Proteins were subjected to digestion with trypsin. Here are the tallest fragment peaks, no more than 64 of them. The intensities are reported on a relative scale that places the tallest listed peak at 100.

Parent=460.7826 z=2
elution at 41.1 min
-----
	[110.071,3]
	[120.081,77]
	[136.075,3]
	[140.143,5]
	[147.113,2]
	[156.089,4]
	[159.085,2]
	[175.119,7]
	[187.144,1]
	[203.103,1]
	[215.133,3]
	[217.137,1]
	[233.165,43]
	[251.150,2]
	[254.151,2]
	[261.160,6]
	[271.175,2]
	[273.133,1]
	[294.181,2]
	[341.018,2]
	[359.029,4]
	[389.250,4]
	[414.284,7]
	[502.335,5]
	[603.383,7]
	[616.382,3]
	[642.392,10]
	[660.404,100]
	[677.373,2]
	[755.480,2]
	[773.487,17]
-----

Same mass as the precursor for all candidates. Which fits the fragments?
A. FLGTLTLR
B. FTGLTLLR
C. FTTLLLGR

Answer: A
b and y ion matches: 7 for A, 3 for B and 2 for C.

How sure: very high, 99%
Explained peaks:
175.119  y1
389.250  y3
502.335  y4
603.383  y5
660.404  y6
773.487  y7
261.160  b2
271.175  y2-NH3
642.392  y6-H2O
755.480  y7-H2O
233.165  a2
120.081  Imm-F